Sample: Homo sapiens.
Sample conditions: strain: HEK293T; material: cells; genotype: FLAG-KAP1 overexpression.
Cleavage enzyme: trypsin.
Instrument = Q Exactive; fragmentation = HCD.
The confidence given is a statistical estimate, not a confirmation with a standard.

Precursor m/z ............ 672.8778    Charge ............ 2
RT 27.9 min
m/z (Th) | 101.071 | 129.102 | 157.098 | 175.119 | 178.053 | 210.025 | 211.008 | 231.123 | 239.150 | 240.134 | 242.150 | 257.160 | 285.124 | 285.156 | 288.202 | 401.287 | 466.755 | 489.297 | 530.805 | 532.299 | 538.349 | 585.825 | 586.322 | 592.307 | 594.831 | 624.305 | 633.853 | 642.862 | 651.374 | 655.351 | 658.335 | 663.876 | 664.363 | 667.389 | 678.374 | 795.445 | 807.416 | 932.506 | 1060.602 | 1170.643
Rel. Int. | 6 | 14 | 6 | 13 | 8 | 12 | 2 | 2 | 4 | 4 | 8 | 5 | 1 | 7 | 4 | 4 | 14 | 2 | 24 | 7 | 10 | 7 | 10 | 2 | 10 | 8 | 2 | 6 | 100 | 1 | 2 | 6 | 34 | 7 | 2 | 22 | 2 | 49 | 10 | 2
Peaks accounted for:
175.12: y1
288.20: y2
401.29: y3
538.35: y4
667.39: y5
795.45: y6
932.51: y7
466.76: y7 2+
1060.60: y8
530.81: y8 2+
594.83: y9 2+
157.10: b1
285.16: b2
678.37: b5
807.42: b6
1170.64: b9
585.83: b9 2+
586.32: y9-NH3 2+
532.30: b4-H2O
129.10: a1
257.16: a2
663.88: precursor-H2O 2+
664.36: precursor-NH3 2+
101.07: immonium Q
Sequence: (carb)-IQKHQEHILR (confidence 0.85)
Modified residues: carbamylation on the N-terminus | Formula: C58H97N21O16 | Calculated monoisotopic mass: 1343.7422 Da | Intensity explained: 63% | Cleavages seen: 9 of 9 | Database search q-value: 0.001 | From protein: Transcription intermediary factor 1-beta (TRIM28, Q13263) | Taxon: Homo sapiens | Measured neutral mass: 1343.741 Da | Order not shown by the fragments: none